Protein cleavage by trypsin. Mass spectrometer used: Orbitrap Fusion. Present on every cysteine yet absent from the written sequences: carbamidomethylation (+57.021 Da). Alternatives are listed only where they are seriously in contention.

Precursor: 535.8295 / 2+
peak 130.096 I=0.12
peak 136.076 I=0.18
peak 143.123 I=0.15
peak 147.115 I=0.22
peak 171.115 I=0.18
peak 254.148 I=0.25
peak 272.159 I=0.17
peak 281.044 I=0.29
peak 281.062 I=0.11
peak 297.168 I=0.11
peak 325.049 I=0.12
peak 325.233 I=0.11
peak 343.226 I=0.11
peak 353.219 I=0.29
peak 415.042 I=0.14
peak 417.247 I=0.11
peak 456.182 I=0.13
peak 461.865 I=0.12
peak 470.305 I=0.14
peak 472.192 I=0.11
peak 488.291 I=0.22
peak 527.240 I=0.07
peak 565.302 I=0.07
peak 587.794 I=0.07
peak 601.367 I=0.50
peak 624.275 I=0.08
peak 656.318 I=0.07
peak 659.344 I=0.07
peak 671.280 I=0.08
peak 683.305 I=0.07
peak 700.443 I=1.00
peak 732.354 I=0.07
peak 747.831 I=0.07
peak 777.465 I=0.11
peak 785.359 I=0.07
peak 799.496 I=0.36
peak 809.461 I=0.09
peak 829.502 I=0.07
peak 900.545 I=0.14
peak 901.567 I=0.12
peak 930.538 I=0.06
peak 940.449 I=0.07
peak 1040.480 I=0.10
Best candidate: GITVVLAEIR (firm)
Chemical formula: C48H87N13O14 | Monoisotopic mass: 1069.6495 Da | Share of listed intensity explained: 50% | Cleavages seen: 6 of 9 | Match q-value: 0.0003 | Neutral mass: 1069.644 Da
Identified fragments: 417.247 y3, 488.291 y4, 601.367 y5, 700.443 y6, 799.496 y7, 900.545 y8, 171.115 b2, 272.159 b3, 470.305 b5, 254.148 b3-H2O, 353.219 b4-H2O